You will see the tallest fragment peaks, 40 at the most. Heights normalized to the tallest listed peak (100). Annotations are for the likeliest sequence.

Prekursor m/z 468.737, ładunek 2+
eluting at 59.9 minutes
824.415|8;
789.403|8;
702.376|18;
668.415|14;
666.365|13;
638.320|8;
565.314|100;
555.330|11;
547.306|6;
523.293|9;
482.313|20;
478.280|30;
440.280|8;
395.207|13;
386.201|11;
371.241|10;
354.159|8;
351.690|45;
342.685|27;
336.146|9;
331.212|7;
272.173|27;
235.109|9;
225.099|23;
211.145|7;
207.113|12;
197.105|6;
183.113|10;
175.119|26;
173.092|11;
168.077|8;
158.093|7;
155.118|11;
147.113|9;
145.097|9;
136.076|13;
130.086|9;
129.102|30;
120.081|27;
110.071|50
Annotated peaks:
175.119  y1
331.212  y3
478.280  y4
565.314  y5
702.376  y6
351.690  y6++
789.403  y7
395.207  y7++
235.109  b2
158.093  y1-NH3
547.306  y5-H2O
342.685  y6-H2O++
386.201  y7-H2O++
354.159  b3-H2O
207.113  a2
197.105  int(SH-CO)
225.099  int(SH)
110.071  immonium H
120.081  immonium F
Leading candidate: FSHSFVGR
Certainty: almost certain, 99%
Close rivals: none in contention
Share of listed intensity explained: 63% | Backbone bonds with an ion: 6 of 7 | From protein: Myotubularin-related protein 10 (MTMR10, Q9NXD2) | Protein positions: 272-279 | Cleavage: one end was not made by the enzyme | Order not shown by the fragments: V6-G7

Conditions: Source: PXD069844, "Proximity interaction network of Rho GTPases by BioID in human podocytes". This one is from Homo sapiens. Sample conditions: material: immortalized podocytes, streptavidin pulldown; treatment: BioID bait Rac1; genotype: wild type. Digested with trypsin. MS used: Orbitrap Fusion.